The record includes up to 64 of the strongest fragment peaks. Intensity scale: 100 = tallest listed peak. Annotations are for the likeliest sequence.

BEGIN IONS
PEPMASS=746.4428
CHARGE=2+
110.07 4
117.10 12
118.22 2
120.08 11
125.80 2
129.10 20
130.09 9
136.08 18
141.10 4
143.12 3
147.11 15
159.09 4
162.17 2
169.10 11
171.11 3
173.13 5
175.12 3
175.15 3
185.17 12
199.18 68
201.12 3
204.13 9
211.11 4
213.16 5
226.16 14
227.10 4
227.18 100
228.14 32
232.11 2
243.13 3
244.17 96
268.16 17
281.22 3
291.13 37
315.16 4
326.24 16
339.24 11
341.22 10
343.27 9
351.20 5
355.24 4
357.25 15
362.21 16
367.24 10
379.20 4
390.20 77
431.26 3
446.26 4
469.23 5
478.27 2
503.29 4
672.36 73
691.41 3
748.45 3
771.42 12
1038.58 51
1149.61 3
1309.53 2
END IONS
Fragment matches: y1 147.11; y2 204.13; y4 446.26; y6 672.36; y7 771.42; y10 1038.58; b2 227.18; b3 326.24; y1-H2O 129.10; y1-NH3 130.09; y3-H2O 315.16; y11-NH3 1149.61; a2 199.18; internal PA-CO 141.10; internal AV-CO 143.12; internal PA 169.10; internal AV 171.11; internal LV-CO 185.17; internal LV 213.16; internal PE 227.10; internal VQ 228.14; internal EI 243.13; internal PAV 268.16; internal LVQ 341.22; internal PAVV 367.24; internal PEIE 469.23
Rank 1: ILVQPAVVPEIEGK [secure, 99%]
PTMs: none
Elemental formula: C69H118N16O20
Error: +0.1 ppm
Bonds covered: 8 of 13
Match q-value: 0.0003
Source protein: RCC1-like domain-containing protein (SMACR_00722, A0A8S9A1E7)
Protein positions: 534-547
Taxon: Sordaria macrospora

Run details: Species sampled: Sordaria macrospora. Sample conditions: material: mycelium, biotin affinity-enriched proteins; medium: Biomalt maize medium. Digest: trypsin. What were the spectra measured on? Q Exactive HF. Fragments with a clear isotope pattern were recalculated as singly charged ions.